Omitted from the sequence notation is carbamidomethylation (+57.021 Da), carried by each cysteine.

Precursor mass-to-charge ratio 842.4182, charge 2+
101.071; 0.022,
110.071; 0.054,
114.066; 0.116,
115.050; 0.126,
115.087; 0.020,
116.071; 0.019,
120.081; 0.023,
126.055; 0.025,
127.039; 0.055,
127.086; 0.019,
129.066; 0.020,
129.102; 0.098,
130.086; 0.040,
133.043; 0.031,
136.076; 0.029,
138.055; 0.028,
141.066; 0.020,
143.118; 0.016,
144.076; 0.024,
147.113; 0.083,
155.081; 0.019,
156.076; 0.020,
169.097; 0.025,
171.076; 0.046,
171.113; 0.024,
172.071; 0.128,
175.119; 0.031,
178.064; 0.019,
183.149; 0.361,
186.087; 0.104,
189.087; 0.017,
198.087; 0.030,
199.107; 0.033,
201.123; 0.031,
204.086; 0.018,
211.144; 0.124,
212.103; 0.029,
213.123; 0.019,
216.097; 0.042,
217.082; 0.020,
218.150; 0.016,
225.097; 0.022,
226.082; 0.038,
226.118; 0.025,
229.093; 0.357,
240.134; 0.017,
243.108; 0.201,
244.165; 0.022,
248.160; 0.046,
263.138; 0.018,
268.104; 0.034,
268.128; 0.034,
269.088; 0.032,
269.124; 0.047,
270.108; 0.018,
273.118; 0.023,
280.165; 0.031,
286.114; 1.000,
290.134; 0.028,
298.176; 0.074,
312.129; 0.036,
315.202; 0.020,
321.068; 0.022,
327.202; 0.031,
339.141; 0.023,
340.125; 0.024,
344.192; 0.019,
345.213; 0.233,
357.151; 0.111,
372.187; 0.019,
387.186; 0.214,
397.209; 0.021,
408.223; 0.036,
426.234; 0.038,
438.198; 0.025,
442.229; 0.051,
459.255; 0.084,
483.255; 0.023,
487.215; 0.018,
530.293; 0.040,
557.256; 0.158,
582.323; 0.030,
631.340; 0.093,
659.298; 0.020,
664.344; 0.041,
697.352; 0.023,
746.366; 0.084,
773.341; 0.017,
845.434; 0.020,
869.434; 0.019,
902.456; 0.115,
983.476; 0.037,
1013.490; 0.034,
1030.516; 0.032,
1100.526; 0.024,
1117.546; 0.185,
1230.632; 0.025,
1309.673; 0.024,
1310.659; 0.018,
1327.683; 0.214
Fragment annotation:
imm. Q 101.071
b1 115.050
internal GA 129.066
y1-H2O 129.102
y1-NH3 130.086
internal NG-CO 144.076
y1 147.113
internal AP 169.097
internal PT-CO 171.113
internal NG 172.071
internal PI-CO 183.149
internal QG 186.087
internal DT-CO 189.087
internal SQ-H2O 198.087
internal PT 199.107
internal IS 201.123
internal PI 211.144
internal NP 212.103
internal SQ 216.097
internal DT 217.082
internal GAP 226.118
b2 229.093
internal NGA 243.108
y2 248.160
b3-H2O 268.104
b3-NH3 269.088
internal SQG 273.118
internal PIS-H2O 280.165
b3 286.114
internal PIS 298.176
y3-H2O 327.202
b4-H2O 339.141
b4-NH3 340.125
y3 345.213
b4 357.151
internal SQGV 372.187
internal VDTA 387.186
internal PISQ 426.234
y4-NH3 442.229
y4 459.255
internal PISQG 483.255
y5 530.293
internal PISQGV 582.323
y6 631.340
y13^2 664.344
y7 746.366
y8 845.434
y9 902.456
y10-NH3 1013.490
y10 1030.516
y11-NH3 1100.526
y11 1117.546
y12 1230.632
y13-H2O 1309.673
y13-NH3 1310.659
y13 1327.683
Top candidate: [+43.0058]-ANGAPISQGVDTANPTK
Match confidence: strong, 85%
Modifications: carbamylation on the N-terminus; Formula: C69H114N22O27; Calculated monoisotopic mass: 1682.8224 Da; Error: -0.3 ppm; Bonds covered: 16 of 16; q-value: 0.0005; Observed mass: 1682.822 Da; Residues whose order the peaks leave open: none

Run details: Material from Rattus norvegicus was analysed. Sample conditions: method: nanoLC-MS/MS, data-dependent acquisition, label-free. The digest was prepared with trypsin.